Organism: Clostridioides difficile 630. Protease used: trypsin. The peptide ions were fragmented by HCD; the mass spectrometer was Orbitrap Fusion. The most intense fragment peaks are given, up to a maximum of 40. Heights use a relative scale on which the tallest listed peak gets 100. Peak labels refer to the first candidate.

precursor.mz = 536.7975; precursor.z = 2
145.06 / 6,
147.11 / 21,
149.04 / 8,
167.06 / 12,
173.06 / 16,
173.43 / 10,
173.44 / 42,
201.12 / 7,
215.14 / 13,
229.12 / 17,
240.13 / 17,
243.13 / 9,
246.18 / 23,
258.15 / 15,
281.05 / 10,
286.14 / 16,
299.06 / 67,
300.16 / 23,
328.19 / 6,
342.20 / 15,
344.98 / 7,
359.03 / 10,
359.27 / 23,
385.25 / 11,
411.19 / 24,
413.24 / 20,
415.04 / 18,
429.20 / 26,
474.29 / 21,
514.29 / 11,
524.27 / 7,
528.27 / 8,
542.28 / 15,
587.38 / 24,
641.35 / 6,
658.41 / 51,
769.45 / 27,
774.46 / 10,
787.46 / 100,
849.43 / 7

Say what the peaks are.
147.11 is y1 +K | 246.18 is y2 +V | 359.27 is y3 +L | 474.29 is y4 +D | 587.38 is y5 +L | 658.41 is y6 +A | 787.46 is y7 +E | 173.06 is b2 +DG | 286.14 is b3 +I | 769.45 is y7-H2O | 145.06 is a2 | 258.15 is a3 | 201.12 is int(LD-CO) | 215.14 is int(IE-CO) | 229.12 is int(LD) | 243.13 is int(IE) | 300.16 is int(GIE) | 328.19 is int(DLV) | 342.20 is int(LDL) | 413.24 is int(ALDL) | 429.20 is int(EALD)

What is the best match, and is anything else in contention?
DGIEALDLVK
Chance of being right: 99%

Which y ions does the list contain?
y1, y2, y3, y4, y5, y6 and y7.

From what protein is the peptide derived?
Stage 0 sporulation protein A homolog (spo0A, P52938), residues 42 to 51 (not unique: other genes encoding it, 1).